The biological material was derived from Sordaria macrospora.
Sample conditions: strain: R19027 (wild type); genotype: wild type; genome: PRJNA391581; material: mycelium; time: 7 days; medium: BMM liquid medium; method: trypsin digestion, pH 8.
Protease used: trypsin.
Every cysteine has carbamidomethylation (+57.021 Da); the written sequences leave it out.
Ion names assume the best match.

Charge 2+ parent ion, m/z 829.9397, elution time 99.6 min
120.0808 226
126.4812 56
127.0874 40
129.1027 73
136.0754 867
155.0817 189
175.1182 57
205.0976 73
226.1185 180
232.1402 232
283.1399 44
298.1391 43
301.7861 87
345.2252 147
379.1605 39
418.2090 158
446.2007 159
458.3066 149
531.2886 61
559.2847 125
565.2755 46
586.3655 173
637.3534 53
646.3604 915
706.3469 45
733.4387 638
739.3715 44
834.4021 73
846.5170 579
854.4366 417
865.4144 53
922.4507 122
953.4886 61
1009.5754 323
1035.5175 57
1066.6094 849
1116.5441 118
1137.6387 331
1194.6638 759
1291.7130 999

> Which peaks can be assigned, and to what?
y1+ 175.1182, y2+ 232.1402, y3+ 345.2252, y4+ 458.3066, y5+ 586.3655, y6+ 733.4387, y7+ 846.5170, y8+ 1009.5754, y9+ 1066.6094, y10+ 1137.6387, y11+ 1194.6638, y12+ 1291.7130, y12++ 646.3604, b2+ 205.0976, internal-PG-CO 127.0874, internal-PG 155.0817, internal-PGA 226.1185, internal-PGAG 283.1399, internal-PGAGY 446.2007, internal-PGAGYL 559.2847, imm. F 120.0808, imm. Y 136.0754

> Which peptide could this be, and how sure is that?
FGYPGAGYLFQLLGR (very strong, 99%)

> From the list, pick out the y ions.
y1, y2, y3, y4, y5, y6, y7, y8, y9, y10, y11 and y12.

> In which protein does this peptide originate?
Fungal N-terminal domain-containing protein (SMACR_06076, A0A8S8ZQR6), residues 380 to 394.